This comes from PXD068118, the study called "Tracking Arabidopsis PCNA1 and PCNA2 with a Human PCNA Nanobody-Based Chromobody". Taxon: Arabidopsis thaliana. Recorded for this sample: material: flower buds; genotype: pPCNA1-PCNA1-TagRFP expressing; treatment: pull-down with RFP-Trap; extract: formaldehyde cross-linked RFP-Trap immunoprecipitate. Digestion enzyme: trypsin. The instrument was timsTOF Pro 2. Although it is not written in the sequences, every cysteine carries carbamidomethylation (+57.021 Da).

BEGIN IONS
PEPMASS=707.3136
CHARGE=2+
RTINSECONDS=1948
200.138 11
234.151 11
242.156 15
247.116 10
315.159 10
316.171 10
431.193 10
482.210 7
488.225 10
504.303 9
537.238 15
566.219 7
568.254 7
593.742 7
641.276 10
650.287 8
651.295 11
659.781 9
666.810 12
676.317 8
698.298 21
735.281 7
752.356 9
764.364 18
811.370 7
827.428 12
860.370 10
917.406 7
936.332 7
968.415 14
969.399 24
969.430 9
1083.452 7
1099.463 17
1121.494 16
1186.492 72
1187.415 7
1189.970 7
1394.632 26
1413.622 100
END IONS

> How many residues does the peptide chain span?
13 amino acid residues.

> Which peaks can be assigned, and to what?
537.238 [y(5)]; 764.364 [y(7) +NL]; 968.415 [y(9) +GM(+15.99)]; 1099.463 [y(10) +M]; 1186.492 [y(11) +S]; 593.742 [y(11)(2+)]; 650.287 [y(12)(2+) +L]; 641.276 [y(12)-H2O(2+)]; 860.370 [b(8)-NH3]; 200.138 [a(2)]; 698.298 [p-H2O(2+)]; 1413.622 [p]

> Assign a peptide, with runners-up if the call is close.
NLSMGM(+15.99)NLGN(+0.98)MSK
Probability correct: 0.90
Alternatives: n/a

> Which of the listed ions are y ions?
y5, y7, y9, y10, y11 and y12.

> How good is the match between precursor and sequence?
The computed m/z is 707.3122; the error is therefore +2.0 ppm.

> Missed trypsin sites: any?
No site was missed.

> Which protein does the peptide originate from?
Proliferating cellular nuclear antigen 1 (PCNA, Q9M7Q7), residues 65 to 77 (not unique: other genes encoding it, 1).